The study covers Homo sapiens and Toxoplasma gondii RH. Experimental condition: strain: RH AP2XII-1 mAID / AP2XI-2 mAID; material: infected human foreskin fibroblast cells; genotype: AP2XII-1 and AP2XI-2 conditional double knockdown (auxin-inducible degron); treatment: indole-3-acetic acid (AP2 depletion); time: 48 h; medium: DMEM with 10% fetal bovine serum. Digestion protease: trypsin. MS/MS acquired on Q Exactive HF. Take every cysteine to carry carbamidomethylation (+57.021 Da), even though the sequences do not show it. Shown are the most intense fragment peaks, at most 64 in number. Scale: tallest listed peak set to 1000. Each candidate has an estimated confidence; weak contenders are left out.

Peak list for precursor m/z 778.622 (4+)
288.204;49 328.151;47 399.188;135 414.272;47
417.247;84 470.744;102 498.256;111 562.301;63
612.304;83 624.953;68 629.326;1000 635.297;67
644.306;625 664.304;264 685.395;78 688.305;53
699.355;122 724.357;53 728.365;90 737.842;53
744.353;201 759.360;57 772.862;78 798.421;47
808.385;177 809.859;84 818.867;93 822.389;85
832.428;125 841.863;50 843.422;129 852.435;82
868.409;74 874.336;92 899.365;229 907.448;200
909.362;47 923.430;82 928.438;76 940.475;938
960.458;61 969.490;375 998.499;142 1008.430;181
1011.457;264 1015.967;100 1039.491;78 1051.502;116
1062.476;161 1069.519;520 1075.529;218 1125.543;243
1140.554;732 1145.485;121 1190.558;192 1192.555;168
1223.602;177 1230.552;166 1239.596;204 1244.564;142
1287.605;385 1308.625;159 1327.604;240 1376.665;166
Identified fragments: y2 at 288.20 | b3 at 328.15 | b4 at 399.19 | y3 at 417.25 | y8 2+ at 470.74 | b5 at 498.26 | internal PHVEV at 562.30 | y5-NH3 at 612.30 | b17 3+ at 624.95 | y5 at 629.33 | internal PHVEVH at 699.36 | b7 at 728.37 | y6 at 744.35 | b15-H2O 2+ at 809.86 | b15 2+ at 818.87 | y7 at 843.42 | y15 2+ at 852.44 | y8 at 940.48 | y17 2+ at 969.49 | y9-H2O at 1051.50 | y9 at 1069.52 | y10 at 1140.55 | y21 2+ at 1192.56
Sequence: PTEAVMVSEDDPHVEVHVAEPVDPDELR
Chance of being right: 99%
Competing matches: none
Modifications: none
Elemental formula: C133H207N35O49S
Calculated mass: 3110.4503 Da
Backbone bonds with an ion: 16 of 27
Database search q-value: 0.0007
Protein: DnaJ domain-containing protein (BN1205_095340, A0A125YKU7)
Organism: Toxoplasma gondii